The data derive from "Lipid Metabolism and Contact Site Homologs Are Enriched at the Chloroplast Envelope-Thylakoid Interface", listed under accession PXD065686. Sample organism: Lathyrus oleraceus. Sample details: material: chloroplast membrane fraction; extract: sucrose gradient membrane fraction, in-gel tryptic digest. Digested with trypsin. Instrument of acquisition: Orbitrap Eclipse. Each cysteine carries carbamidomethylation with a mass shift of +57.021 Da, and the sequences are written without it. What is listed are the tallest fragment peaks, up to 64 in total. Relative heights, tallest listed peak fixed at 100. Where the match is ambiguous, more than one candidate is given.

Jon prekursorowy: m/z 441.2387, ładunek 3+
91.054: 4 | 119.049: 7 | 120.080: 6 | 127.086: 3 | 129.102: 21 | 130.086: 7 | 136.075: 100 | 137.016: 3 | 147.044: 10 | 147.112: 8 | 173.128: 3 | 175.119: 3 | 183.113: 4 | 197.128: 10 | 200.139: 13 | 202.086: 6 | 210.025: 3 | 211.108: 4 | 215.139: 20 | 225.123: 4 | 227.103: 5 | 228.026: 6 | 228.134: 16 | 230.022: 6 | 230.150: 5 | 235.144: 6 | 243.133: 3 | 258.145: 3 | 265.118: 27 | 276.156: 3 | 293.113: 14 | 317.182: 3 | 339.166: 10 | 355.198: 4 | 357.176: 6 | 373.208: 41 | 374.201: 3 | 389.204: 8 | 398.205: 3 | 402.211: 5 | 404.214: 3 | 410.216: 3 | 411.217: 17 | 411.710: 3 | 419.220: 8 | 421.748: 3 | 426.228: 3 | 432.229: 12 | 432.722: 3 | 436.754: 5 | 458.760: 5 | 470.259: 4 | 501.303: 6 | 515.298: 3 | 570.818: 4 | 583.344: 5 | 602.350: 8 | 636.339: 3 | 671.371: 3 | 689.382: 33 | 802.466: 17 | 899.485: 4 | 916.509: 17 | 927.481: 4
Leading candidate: YEINLSTKPEK (firm)
Modified residues: none
Mass error: +1.3 ppm
Intensity explained: 71%
Bonds covered: 9 of 10
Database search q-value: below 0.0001
Observed mass: 1320.694 Da
Order not fixed by the main ion series: Y1-E2
Fragment ions: 129.102 y(1)-H2O | 130.086 y(1)-NH3 | 136.075 Y immonium | 147.112 y(1) | 200.139 int(IN-CO) | 215.139 int(EI-CO) | 225.123 int(EI-H2O) | 227.103 int(PE) | 228.134 int(IN) | 230.150 int(TK) | 243.133 int(EI) | 258.145 y(2)-H2O | 265.118 a(2) | 276.156 y(2) | 293.113 b(2) | 317.182 int(STK) | 339.166 int(EIN-H2O) | 355.198 y(3)-H2O | 357.176 int(EIN) | 373.208 y(3) | 458.760 y(8)^2 | 470.259 int(EINL) | 501.303 y(4) | 515.298 y(9)^2 | 570.818 y(10)-H2O^2 | 602.350 y(5) | 671.371 y(6)-H2O | 689.382 y(6) | 802.466 y(7) | 899.485 y(8)-NH3 | 916.509 y(8)